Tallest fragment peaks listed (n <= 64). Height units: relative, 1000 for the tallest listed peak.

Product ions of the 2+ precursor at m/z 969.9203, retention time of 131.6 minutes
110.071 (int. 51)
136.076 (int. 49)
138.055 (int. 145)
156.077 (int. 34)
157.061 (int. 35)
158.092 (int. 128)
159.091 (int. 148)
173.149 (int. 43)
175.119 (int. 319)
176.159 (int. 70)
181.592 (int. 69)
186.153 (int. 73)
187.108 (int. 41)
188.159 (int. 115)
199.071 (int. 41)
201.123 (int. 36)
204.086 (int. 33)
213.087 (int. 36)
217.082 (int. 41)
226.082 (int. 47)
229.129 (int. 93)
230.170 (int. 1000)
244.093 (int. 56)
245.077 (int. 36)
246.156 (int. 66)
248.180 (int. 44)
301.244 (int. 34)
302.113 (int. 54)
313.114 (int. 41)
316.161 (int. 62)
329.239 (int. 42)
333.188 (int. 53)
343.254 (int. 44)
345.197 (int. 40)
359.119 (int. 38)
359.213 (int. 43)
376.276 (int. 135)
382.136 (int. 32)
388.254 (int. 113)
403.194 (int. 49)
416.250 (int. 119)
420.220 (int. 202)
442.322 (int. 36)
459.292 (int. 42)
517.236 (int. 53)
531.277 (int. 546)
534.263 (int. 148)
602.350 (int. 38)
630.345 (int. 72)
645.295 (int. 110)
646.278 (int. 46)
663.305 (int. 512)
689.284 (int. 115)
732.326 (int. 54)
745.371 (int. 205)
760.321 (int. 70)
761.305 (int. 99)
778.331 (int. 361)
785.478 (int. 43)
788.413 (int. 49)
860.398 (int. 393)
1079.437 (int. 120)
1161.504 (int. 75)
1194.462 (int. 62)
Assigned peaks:
ion	m/z
y1	175.119
y2	246.156
y3	333.188
y4	420.220
y5	534.263
y6	663.305
y7	778.331
y9	1079.437
y10	1194.462
b1	416.250
b2	531.277
b3	630.345
b4	745.371
b5	860.398
b7	1161.504
y1-NH3	158.092
y2-NH3	229.129
y3-NH3	316.161
y4-NH3	403.194
y5-NH3	517.236
y6-H2O	645.295
y6-NH3	646.278
y7-H2O	760.321
y7-NH3	761.305
a1	388.254
a3	602.350
int. N[Deamidated]E-CO	217.082
int. EN-H2O	226.082
int. EN	244.093
int. N[Deamidated]E	245.077
int. DW	302.113
int. N[Deamidated]EN	359.119
W immonium	159.091
intact tag	230.170
Proposed peptide: [TMT6plex]-WDVDDWDN[Deamidated]ENSSAR
Conf.: 99%
Modifications: a TMT 6/10/11-plex tag on the N-terminus and deamidation on N8 | Elemental formula: C79[13C]4H116N21[15N]O32 | Theoretical neutral mass: 1937.8231 Da | Error: +1.5 ppm | Matched intensity: 77% | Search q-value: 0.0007

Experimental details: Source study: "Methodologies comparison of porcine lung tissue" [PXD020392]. The sample analysed here came from Sus scrofa domesticus. Lung proteins extracted by boiling in SDS/NP-40 lysis buffer, BCA and in-gel quantitation, TMT 11-plex labelling, peptide fractionation, Orbitrap LC-MS with MS2, SPS-MS3 or RTS-MS3 acquisition. The sample: material: lung tissue; tmt mix: control and hydrogen sulfide inhalation lung samples; fraction: fraction 4. The digesting enzyme was trypsin. Acquired on Orbitrap Fusion Lumos with HCD.